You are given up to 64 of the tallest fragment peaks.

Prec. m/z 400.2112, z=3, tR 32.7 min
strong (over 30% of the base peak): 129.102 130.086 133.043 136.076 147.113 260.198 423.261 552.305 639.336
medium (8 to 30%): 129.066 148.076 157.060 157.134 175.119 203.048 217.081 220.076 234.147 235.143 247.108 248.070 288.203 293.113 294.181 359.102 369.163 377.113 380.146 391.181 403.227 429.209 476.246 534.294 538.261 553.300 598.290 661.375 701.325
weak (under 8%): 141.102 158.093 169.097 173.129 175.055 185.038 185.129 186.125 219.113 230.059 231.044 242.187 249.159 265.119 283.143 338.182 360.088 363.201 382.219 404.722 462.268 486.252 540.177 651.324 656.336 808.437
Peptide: GAVYFK[Carbamidomethyl]GQSGK
Probability: 0.75
What each peak is: y1+ +K (147.113), y5+ (476.246), y6+ +K[Carbamidomethyl] (661.375), y7+ +F (808.437), y7++ (404.722), y8++ +Y (486.252), b2+ +GA (129.066), b5+ +VYF (538.261), y1-H2O+ (129.102), y1-NH3+ (130.086), y2-H2O+ (186.125), immonium Y (136.076)

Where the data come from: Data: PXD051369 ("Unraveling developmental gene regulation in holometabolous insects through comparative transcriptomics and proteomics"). The material is from Bombyx mori. Recorded for this sample: material: whole animal; time: egg, freshly laid (white); stage: egg. The sample was digested using trypsin. MS2 spectra: HCD, acquired on Orbitrap Exploris 480.